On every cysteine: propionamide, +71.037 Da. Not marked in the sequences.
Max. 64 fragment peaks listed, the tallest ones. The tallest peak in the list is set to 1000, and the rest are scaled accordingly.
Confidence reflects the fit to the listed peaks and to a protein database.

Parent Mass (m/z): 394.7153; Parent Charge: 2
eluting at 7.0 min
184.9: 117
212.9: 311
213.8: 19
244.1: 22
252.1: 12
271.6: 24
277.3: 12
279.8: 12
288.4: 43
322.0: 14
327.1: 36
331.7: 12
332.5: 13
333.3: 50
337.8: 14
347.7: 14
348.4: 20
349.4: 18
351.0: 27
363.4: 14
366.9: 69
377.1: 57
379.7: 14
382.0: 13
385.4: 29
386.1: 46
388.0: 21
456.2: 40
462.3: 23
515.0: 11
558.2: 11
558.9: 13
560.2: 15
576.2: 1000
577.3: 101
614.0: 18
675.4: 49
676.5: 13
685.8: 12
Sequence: IVNEGTR (near certain)
Mods: none
Chemical formula: C32H57N11O12
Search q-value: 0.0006
From protein: Polyribonucleotide nucleotidyltransferase (pnp, A0ABQ0EBN0)
Organism: Desulfovibrio falkowii
Order not shown by the fragments: G5-R7
Annotation:
576.2 y5
212.9 b2
184.9 a2
577.3 y5 isotope
333.3 y3
675.4 y6
456.2 b4
327.1 b3
462.3 y4
676.5 y6 isotope

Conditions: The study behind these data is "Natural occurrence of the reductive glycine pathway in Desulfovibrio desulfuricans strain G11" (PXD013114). Species sampled: Desulfovibrio falkowii. Experimental condition: strain: G11 (DSM 7057); material: cells; medium: heterotrophic (acetate/H2/CO2/sulphate); time: late exponential phase. Digestion was done with trypsin. Acquisition details: instrument LTQ Orbitrap, fragmentation CID. The fragment scans are low resolution (about ±0.5 m/z).